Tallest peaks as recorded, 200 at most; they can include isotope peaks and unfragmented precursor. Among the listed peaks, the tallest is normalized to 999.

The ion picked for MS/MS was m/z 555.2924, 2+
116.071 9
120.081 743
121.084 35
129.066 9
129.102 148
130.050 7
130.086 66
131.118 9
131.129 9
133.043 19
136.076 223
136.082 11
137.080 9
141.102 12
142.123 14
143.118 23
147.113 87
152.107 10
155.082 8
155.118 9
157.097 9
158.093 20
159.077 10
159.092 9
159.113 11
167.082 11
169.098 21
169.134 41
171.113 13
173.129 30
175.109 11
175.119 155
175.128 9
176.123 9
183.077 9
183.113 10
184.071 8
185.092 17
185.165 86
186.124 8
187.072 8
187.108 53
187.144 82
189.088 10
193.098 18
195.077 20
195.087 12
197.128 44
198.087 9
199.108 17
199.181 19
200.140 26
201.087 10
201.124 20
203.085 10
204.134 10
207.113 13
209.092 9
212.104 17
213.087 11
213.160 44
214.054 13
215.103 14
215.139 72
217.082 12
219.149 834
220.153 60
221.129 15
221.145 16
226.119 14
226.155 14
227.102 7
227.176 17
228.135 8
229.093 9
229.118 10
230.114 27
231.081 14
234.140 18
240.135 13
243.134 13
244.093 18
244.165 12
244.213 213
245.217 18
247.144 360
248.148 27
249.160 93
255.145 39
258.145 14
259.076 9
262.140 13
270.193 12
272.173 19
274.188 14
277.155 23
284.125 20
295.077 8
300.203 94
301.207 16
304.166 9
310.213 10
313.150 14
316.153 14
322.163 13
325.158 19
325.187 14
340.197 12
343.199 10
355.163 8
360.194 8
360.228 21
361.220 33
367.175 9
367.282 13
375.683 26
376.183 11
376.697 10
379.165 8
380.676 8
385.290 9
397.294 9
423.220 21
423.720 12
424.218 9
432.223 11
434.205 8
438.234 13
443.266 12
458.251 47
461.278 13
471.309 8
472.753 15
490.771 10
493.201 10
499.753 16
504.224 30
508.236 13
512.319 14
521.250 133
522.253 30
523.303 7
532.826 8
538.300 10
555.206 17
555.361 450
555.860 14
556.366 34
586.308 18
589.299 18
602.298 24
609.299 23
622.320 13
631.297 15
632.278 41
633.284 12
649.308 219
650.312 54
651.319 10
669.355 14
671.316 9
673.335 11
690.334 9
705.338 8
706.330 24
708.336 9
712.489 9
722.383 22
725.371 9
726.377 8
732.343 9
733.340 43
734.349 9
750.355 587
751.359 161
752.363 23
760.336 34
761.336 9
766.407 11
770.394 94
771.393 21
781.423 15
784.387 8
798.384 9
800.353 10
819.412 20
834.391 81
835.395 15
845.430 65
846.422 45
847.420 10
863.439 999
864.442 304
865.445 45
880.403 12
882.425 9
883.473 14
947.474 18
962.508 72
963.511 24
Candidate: FVLTQC(+57.02)SVR, probability 99%
PTMs: carbamidomethylation on C6; Matched intensity: 63%; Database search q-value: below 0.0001; Order taken from the database: none
Explained peaks: 863.44 -> y7; 219.15 -> a2; 120.08 -> immonium F; 750.36 -> y6; 247.14 -> b2; 864.44 -> y7 13C; 649.31 -> y5; 751.36 -> y6 13C; 175.12 -> y1; 521.25 -> y4; 185.17 -> internal VL-CO; 187.14 -> internal LT-CO; 962.51 -> y8; 215.14 -> internal LT; 845.43 -> y7-H2O; 220.15 -> a2 13C; 650.31 -> y5 13C; 187.11 -> internal SV; 865.45 -> y7 13C2; 846.42 -> y7-NH3; 213.16 -> internal VL; 197.13 -> internal LT-H2O; 632.28 -> y5-NH3; 121.08 -> immonium F 13C; 361.22 -> y3; 504.22 -> y4-NH3; 522.25 -> y4 13C; 230.11 -> internal TQ; 248.15 -> b2 13C; 375.68 -> y6++; 963.51 -> y8 13C; 752.36 -> y6 13C2; 169.10 -> internal SV-H2O; 423.22 -> y7-H2O++; 360.23 -> b3; 158.09 -> y1-NH3; 325.16 -> y5++; 133.04 -> immonium C(cam); 212.10 -> internal TQ-H2O; 631.30 -> y5-H2O; 472.75 -> y8-H2O++; 316.15 -> y5-H2O++; 274.19 -> y2; 325.19 -> internal LTQ-H2O; 461.28 -> b4; 633.28 -> y5-NH3 13C; 443.27 -> b4-H2O; 423.72 -> y7-H2O++ 13C; 432.22 -> y7++; 159.11 -> internal SV-CO; 376.18 -> y6++ 13C; 343.20 -> internal LTQ; 847.42 -> y7-NH3 13C; 651.32 -> y5 13C2; 424.22 -> y7-H2O++ 13C2; 732.34 -> b6-NH3; 176.12 -> y1 13C

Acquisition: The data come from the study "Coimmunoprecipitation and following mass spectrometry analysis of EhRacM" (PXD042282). The sample under study is from Entamoeba histolytica HM-1:IMSS. Recorded for this sample: strain: HM-1:IMSS; material: trophozoites; genotype: HA-EhRacM overexpression; treatment: DSP crosslinking; medium: BIS medium; extract: anti-HA co-immunoprecipitation eluate. enzyme=trypsin. Spectra were acquired on Orbitrap Fusion Lumos.